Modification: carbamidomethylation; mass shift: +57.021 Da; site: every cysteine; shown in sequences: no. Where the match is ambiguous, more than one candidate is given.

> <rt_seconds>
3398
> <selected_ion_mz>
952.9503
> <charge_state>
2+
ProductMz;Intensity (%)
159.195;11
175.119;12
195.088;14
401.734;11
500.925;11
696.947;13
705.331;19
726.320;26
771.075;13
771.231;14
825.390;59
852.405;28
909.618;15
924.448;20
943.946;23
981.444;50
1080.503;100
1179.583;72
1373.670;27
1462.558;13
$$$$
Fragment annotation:
* 175.119 = y1
* 195.088 = GH internal
* 705.331 = y6
* 726.320 = b9
* 825.390 = b10
* 852.405 = y7
* 924.448 = b11
* 943.946 = p-H2O++
* 981.444 = y8
* 1080.503 = y9
* 1179.583 = y10
* 1373.670 = y12
Proposed sequence: TGSAGGTGHVVEFCGEAIR (fairly high, 90%)
Mods: only the fixed ones; Theoretical neutral mass: 1903.8847 Da; Precursor error: +0.7 ppm; Share of listed intensity explained: 82%; Bonds covered: 7 of 18; Protein match: 3-isopropylmalate dehydratase large subunit (leuC, Q8XA00); Position in protein: 191-209; Residues whose order the peaks leave open: T1-T7, G8-H9, C14-I18

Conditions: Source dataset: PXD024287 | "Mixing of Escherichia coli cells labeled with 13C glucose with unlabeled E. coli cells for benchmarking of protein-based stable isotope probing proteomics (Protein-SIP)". The sample was sourced from Escherichia coli. Sample details: strain: K-12; material: cell pellet; medium: M9 minimal medium with glucose. Proteins were digested with trypsin. Instrument and fragmentation method: Q Exactive Plus, HCD.